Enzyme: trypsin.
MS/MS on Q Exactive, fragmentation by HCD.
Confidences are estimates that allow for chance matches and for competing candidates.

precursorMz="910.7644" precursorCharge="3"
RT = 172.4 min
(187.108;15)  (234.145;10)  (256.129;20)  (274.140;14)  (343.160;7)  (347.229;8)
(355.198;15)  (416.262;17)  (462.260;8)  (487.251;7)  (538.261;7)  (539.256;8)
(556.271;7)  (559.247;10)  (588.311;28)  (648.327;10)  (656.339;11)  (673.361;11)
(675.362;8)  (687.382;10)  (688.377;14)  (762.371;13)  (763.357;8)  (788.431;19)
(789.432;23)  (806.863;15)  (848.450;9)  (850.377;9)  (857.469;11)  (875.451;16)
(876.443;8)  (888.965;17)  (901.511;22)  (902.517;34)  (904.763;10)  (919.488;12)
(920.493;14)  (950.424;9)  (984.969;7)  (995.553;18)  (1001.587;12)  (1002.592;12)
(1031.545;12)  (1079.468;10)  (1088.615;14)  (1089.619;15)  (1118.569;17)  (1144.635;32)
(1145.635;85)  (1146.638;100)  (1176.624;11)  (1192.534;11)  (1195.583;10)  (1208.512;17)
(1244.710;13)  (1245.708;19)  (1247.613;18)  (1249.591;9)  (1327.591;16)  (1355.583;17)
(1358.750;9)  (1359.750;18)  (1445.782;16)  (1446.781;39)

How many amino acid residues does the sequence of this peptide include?
Number of residues: 24.

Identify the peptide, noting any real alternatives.
TREGN(+0.98)DLYEEFKESGVINADDLSK [0.95]

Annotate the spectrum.
y2	234.145
y3	347.229
y4	462.260
b5	559.247
y6	648.327
y7	762.371
b13 2+	806.863
b14 2+	850.377
y8	875.451
parent-H2O 3+	904.763
b8	950.424
b17 2+	984.969
y10	1031.545
b9	1079.468
y11	1118.569
b21 2+	1192.534
b10	1208.512
y12	1247.613
a11	1327.591
b11	1355.583

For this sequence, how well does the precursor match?
Error +1.7 ppm vs. calculated m/z 910.7629.